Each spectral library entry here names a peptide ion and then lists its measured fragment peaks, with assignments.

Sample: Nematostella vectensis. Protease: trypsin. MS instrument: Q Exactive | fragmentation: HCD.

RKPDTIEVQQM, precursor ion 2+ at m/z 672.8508
101.071 54 Q immonium
102.055 35 E immonium
110.072 14
120.081 14
129.066 13
129.103 28
130.050 10
130.087 19
136.076 10
147.113 21
150.058 48 y1
167.082 9
213.086 16 int PD
215.139 15 int TI
228.134 24 int VQ
240.098 45
257.125 26 int QQ
260.106 92 y2-H2O
261.090 78 y2-NH3
278.117 58 y2
285.203 24 b2
339.166 13
342.214 13
356.193 9 int VQQ
362.182 9
372.121 19
388.165 39 y3-H2O
389.149 36 y3-NH3
406.175 15 y3
406.735 9
420.734 27 b7²⁺
447.265 8
456.270 27
461.260 10 b8-H2O²⁺
470.268 40 b8²⁺
475.757 11
478.780 25
484.764 20
488.282 9
497.283 33 b4
520.297 11
525.292 10 b9-H2O²⁺
525.791 10 b9-H2O²⁺ M+1
534.296 49 b9²⁺
538.739 15
540.278 13
542.811 25
548.791 9
589.817 23 b10-NH3²⁺
590.309 13
598.325 40 b5
599.319 13
623.794 25
663.839 11 precursor-H2O²⁺
664.337 24 precursor-NH3²⁺
683.420 14 a6
711.411 31 b6
812.460 10 a7
840.457 100 b7
911.537 26
912.529 12
939.525 77 b8
1039.580 14
1067.584 91 b9
ID confidence: 99%

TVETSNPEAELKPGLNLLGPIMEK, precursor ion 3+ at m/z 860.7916
185.092 7
187.108 9
197.129 7
201.123 66 b2
207.113 6
213.087 10 int ET-H2O
215.140 7
227.103 14 int PE
229.118 8 int VE
231.097 10 int ET
240.134 6
258.145 7 y2-H2O
268.166 6 int PGL
276.155 9 y2
286.175 10
298.140 15 int PEA
330.166 18 b3
407.197 22 y3
427.182 24 int PEAE
431.215 10 b4
474.290 7
500.234 8 b5-H2O
512.278 7
540.267 22 int PEAEL
569.366 6
614.278 8 b6-H2O
617.332 16 y5
632.287 6 b6
641.367 8 y12²⁺
650.364 10
654.314 6
668.361 17 int PEAELK
674.355 43 y6
691.366 16
700.289 11
705.416 9 y13²⁺
762.455 6
787.437 17 y7
797.513 20
799.363 8
854.427 11
862.502 12
975.042 68 y18²⁺
1014.570 7 y9
1032.073 10 y19²⁺
1032.563 16
1041.575 8
1075.576 14 y20²⁺
1076.080 23 y20²⁺ M+1
1126.102 16 y21²⁺
1126.603 33 y21²⁺ M+1
1127.624 11
1164.515 8
1165.526 13
1181.623 9 y22-H2O²⁺
1182.122 19 y22-NH3²⁺
1190.625 35 y22²⁺
1264.589 8
1281.724 100 y12
1288.566 10
1299.709 9
1335.624 7
1409.823 14 y13
1522.904 6 y14
ID confidence: 99%

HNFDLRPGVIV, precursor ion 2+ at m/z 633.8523
93.045 2
101.071 7
102.055 7
110.072 100 H immonium
120.081 9 F immonium
129.102 14
130.050 9
130.065 4
130.087 6
131.082 3
136.076 20
138.066 4
147.076 12
147.113 9
157.134 4
159.077 4
159.092 12
173.128 3
175.120 3
185.128 4
187.071 3
201.123 3
207.088 8
209.104 4
215.139 3
217.133 3
224.114 3 a2
231.171 3 y2
232.140 3
235.083 7 b2-NH3
242.149 3
244.129 17
245.129 9
252.109 31 b2
260.197 4
277.118 3
313.188 4
333.156 3
344.196 3
381.167 3 b3-H2O
449.240 4
484.314 3 y5
497.250 2
498.795 3
504.320 5
504.770 3
514.205 6 b4
518.768 5 b9²⁺
572.295 7
575.312 5 b10²⁺
616.340 2
625.341 8 precursor-NH3²⁺
671.374 3
753.497 17 y7
770.433 2
868.527 4 y8
883.510 3
902.411 3
996.580 3
1015.595 14 y9
1081.469 3
1129.638 17 y10
1140.613 4
1141.601 3
ID confidence: 99%

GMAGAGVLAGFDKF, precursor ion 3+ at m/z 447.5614
97.936 5
101.071 9
110.072 12
113.071 100
120.081 59 F immonium
129.066 15
129.102 92
136.076 13
143.118 7
149.023 27
157.134 11
159.092 5
161.074 47 a2
165.055 4
166.086 8 y1
167.034 7
177.102 13
182.081 5
183.113 7
185.129 8
186.088 5 int GAG
189.069 26 b2
209.091 7
219.149 5
226.119 32
244.129 43
247.144 5
257.125 11 int AGAG
257.160 11
263.103 5
276.133 6 int AGF
284.198 6 int VLA
294.181 28 y2
295.141 9
312.167 5
314.150 5
316.166 14
320.123 7 int GFD
328.198 13
356.192 9
359.030 6
360.028 6
361.026 26
369.188 10
373.136 13
374.071 9
391.157 10
391.201 5 y3-H2O
394.209 7
409.207 16 y3
413.215 5
430.208 5
442.211 4
445.185 5 b6
468.255 8 y9-H2O²⁺
504.246 5
516.259 7 a7
526.243 21 b7-H2O
544.257 8 b7
556.276 9 y4
613.298 32 y5
639.326 5 b8-H2O
684.334 27 y6
797.418 15 y7
ID confidence: 99%

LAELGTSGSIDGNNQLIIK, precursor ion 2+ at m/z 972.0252
136.076 19
138.055 12
147.113 37 y1
157.134 28 a2
185.129 82 b2
197.128 7
201.087 19 int AE
201.124 13 int SI
215.139 25 int EL-CO
225.123 7 int EL-H2O
229.117 6 int ID
242.150 15 int QL
243.132 9 int EL
251.150 6
254.150 14
260.197 47 y2
276.102 7
314.171 100 b3
340.161 7
358.171 6
366.177 7
371.192 7 int AELG
373.280 25 y3
383.191 19
427.256 12 b4
453.246 12
454.229 6
470.264 33
471.258 14
472.238 8
484.275 6 b5
486.365 15 y4
567.313 7 b6-H2O
594.284 7
596.290 6
609.308 24
614.423 7 y5
707.375 12
708.375 37
709.378 66
711.347 8
755.373 6
798.408 6 b9-H2O
891.429 7
899.536 35 y8
929.518 7
953.508 12
954.513 15
955.487 14
1014.558 53 y9
1015.547 27
1070.492 6
1127.631 16 y10
1134.506 7
1214.675 15 y11
1271.696 44 y12
1355.687 6
1358.727 48 y13
1400.771 6
1459.781 28 y14
1460.761 14
1498.778 8 y15-H2O
1516.800 48 y15
1561.829 6
ID confidence: 99%

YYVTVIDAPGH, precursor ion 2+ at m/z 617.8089
86.097 66 L/I immonium
87.056 4
91.055 3
101.071 6
102.055 8
104.053 5
110.072 18 H immonium
120.081 35
126.055 3
129.102 18
130.087 5
133.043 3
136.076 100 Y immonium
143.118 4
147.113 8
156.077 32 y1
157.134 10
159.092 9
166.086 6
169.134 5
173.092 3
173.129 9 int VT-CO
179.049 3
182.082 4
185.128 8
185.165 5 int VI-CO
187.144 5
197.127 5
201.123 12 int VT
207.113 8
213.100 6 y2
213.160 4 int VI
215.139 7
217.136 4
229.118 4 int ID
233.165 3
235.106 5
235.145 3 int YV-CO
243.134 3
244.166 3
245.131 4
259.093 4
260.197 3
263.140 3 int YV
282.181 7
292.141 3 y3-H2O
299.139 83 a2
310.151 88 y3
327.134 54 b2
346.179 9
355.197 5
364.184 4 int YVT
381.188 21 y4
426.201 5 b3
469.755 4
496.215 14 y5
509.239 11 b4-H2O
609.300 20 y6
708.368 8 y7
791.469 3
809.414 17 y8
908.484 11 y9
938.496 3
939.508 3
ID confidence: 99%